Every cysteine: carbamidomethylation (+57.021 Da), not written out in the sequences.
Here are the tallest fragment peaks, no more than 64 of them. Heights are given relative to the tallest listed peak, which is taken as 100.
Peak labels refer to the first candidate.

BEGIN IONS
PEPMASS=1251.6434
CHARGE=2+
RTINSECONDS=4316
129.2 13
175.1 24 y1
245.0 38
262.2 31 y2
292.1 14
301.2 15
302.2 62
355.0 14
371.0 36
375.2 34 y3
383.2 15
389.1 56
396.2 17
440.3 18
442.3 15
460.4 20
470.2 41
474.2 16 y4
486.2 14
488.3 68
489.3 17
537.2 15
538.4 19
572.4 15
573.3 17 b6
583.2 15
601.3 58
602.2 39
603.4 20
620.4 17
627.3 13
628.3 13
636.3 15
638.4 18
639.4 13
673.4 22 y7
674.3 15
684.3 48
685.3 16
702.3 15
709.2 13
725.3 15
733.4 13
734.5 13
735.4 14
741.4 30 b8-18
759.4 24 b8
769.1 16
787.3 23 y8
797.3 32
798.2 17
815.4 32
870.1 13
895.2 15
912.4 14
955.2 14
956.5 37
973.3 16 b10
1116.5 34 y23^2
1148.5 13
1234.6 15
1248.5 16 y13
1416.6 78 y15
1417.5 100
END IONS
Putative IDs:
  SAIPM[Oxidation]GSVLTLPATGSESNAGAVISR (prob. 99%)
Calculated monoisotopic mass: 2501.2796 Da; Bonds covered: 12 of 25; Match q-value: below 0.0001

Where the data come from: Source organism: Salmonella phage SPN3US. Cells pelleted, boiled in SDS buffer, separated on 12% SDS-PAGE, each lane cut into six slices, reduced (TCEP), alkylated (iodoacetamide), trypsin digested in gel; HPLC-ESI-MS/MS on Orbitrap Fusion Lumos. Sample details: material: cells; medium: M9CA medium with glucose. The digest was prepared with trypsin. Data acquired on Orbitrap Fusion Lumos. Fragment tolerance: 0.5 m/z.